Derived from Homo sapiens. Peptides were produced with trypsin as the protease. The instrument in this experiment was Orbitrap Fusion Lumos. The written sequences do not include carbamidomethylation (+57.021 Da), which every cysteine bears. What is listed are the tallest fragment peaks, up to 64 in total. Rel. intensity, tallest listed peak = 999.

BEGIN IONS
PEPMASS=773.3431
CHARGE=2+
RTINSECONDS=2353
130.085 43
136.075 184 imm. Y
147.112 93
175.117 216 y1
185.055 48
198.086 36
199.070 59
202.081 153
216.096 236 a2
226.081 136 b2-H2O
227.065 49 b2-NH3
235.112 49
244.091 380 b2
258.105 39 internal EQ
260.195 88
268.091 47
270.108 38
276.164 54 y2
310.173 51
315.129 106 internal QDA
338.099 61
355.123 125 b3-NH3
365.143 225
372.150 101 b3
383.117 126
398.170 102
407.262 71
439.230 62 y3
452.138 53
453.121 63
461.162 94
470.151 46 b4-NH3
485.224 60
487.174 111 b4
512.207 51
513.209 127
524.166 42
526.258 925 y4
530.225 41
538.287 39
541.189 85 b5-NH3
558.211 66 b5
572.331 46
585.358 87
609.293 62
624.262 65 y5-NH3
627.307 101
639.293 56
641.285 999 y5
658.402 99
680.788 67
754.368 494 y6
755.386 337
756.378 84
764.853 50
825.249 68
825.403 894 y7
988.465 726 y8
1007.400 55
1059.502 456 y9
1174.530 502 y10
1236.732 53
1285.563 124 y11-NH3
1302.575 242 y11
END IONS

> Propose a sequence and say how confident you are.
* NEQDAYAIN[+0.9840]SYTR 99%

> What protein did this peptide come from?
Acetyl-CoA acetyltransferase, mitochondrial (ACAT1, P24752), residues 209 to 221.

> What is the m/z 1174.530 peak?
The ion at m/z 1174.530 is y10, corresponding to the last 10 residues (DAYAINSYTR), charge 1+.

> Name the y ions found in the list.
y1, y2, y3, y4, y5, y6, y7, y8, y9, y10 and y11.

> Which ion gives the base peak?
At m/z 641.285 the ion is y5, which denotes the last 5 residues (NSYTR), charge 1+.